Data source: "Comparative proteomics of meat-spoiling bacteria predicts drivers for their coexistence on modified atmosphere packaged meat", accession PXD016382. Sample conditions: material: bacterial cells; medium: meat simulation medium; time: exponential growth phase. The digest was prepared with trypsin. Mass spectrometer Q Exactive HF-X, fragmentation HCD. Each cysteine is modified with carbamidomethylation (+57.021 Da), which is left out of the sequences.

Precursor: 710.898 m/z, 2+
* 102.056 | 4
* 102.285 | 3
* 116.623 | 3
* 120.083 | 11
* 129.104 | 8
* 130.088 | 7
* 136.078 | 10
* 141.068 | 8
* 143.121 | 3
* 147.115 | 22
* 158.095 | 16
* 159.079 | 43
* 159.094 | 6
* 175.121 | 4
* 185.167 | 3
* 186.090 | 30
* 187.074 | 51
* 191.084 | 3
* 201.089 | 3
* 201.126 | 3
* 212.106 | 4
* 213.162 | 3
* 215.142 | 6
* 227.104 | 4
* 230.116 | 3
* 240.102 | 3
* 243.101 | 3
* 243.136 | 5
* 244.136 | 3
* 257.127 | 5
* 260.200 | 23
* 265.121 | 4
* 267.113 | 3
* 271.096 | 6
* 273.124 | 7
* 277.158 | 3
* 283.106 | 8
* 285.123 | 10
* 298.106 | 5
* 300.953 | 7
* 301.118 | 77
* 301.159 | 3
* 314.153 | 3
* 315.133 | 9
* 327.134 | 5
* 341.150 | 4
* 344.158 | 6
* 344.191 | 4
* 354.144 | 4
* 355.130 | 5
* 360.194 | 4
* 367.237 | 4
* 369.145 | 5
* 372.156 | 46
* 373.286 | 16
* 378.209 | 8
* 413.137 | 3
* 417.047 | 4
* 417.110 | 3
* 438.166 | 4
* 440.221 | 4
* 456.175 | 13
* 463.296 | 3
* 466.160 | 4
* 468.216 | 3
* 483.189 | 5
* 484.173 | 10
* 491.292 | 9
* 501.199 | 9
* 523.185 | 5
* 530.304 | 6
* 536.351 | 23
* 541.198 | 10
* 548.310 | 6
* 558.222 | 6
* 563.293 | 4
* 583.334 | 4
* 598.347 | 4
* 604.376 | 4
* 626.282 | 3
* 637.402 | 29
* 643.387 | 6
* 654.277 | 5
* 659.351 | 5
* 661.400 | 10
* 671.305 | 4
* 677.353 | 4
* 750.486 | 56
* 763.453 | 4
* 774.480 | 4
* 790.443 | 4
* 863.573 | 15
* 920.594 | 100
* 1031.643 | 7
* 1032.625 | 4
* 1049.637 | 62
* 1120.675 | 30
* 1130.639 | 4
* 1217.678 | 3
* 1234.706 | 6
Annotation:
102.056,imm E
129.104,y1-H2O
130.088,y1-NH3
136.078,imm Y
147.115,y1
158.095,internal AN-CO
159.079,a2
186.090,internal AN
187.074,b2
201.089,internal AE
215.142,internal LT
257.127,internal ANA
260.200,y2
265.121,internal TY
273.124,a3
277.158,internal YL
283.106,b3-H2O
301.118,b3
315.133,internal NAE
354.144,b4-H2O
355.130,b4-NH3
360.194,internal LTY-H2O
372.156,b4
373.286,y3
378.209,internal LTY
483.189,b5-H2O
484.173,b5-NH3
491.292,internal ILTY
501.199,b5
536.351,y4
541.198,b6-NH3
558.222,b6
637.402,y5
654.277,b7-NH3
671.305,b7
750.486,y6
863.573,y7
920.594,y8
1049.637,y9
1120.675,y10
Top hit: DANAEGILTYLLK
Reliability: very high, 99%
PTMs: none
Intensity explained: 74%
Bond coverage: 11 of 12
Taxon: Carnobacterium maltaromaticum